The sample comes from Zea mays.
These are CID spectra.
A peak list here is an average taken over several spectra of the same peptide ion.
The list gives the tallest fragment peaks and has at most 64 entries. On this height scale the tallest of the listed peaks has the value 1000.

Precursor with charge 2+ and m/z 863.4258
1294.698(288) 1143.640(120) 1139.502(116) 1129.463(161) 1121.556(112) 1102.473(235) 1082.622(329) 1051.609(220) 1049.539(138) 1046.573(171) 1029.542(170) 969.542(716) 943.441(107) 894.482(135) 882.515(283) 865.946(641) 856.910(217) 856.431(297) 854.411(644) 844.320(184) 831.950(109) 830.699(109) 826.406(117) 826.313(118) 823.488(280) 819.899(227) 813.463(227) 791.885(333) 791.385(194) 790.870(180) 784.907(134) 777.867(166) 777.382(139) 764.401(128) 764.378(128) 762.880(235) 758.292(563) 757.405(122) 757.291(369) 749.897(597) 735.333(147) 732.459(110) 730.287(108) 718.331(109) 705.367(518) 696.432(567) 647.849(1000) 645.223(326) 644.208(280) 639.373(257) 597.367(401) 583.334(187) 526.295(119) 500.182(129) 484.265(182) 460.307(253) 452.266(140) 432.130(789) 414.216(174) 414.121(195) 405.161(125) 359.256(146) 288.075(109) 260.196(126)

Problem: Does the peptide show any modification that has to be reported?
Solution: The answer is no.

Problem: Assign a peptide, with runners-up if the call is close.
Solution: SGGDDPDLSWVHTLVK, probability 99%

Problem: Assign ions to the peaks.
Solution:
y11 2+ 647.849
b5 432.130
y8 969.542
parent-H2O 2+ 854.411
y6 696.432
y12 2+ 705.367
y5 597.367
b8 757.291
y14 2+ M+1 791.885
y9 1082.622
y11 1294.698
y7 882.515
b7 644.208
y4 460.307
y13 2+ 762.880
y15 2+ 819.899
b5-H2O 414.121
y14 2+ 791.385
b9 844.320
b11 1129.463
y3 359.256
b9-H2O 826.313
internal-GDD 288.075

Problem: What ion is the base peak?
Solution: m/z 647.849 is labelled y11 2+, which refers to the last 11 residues (PDLSWVHTLVK), charge 2+.

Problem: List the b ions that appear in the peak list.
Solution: b5, b7, b8, b9 and b11.

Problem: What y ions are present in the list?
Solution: y3, y4, y5, y6, y7, y8, y9, y11, y12, y13, y14 and y15.

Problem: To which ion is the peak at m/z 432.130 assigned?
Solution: The peak at m/z 432.130 is b5: the first 5 residues (SGGDD), charge 1+.